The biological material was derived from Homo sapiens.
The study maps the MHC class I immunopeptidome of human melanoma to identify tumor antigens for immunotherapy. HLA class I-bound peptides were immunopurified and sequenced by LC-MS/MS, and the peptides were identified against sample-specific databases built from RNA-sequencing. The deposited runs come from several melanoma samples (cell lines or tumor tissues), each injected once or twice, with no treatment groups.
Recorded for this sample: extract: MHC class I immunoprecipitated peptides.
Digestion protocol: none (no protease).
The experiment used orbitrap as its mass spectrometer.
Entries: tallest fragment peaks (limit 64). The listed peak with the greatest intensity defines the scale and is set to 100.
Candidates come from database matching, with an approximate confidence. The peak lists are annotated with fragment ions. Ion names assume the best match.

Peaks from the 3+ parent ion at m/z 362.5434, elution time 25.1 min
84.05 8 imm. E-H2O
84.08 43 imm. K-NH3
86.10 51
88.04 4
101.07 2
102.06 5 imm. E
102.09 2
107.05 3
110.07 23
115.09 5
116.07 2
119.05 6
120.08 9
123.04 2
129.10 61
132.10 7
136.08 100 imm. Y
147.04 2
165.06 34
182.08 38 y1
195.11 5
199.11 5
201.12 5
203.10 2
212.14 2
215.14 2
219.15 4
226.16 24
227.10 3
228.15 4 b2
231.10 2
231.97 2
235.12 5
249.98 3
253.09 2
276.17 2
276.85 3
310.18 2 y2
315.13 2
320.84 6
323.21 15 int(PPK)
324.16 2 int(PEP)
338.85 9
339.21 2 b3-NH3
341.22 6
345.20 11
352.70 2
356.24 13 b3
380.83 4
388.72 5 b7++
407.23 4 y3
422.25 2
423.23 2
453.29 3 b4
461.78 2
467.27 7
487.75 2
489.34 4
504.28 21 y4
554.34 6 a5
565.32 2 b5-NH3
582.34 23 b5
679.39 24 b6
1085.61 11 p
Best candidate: RAKPEPPKY
Posterior probability: 0.99
Modifications: none
Theoretical neutral mass: 1084.6029 Da
Precursor mass error: +5.0 ppm
Backbone bonds with an ion: 7 of 8
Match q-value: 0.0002
Measured neutral mass: 1084.608 Da
Order not fixed by the main ion series: R1-A2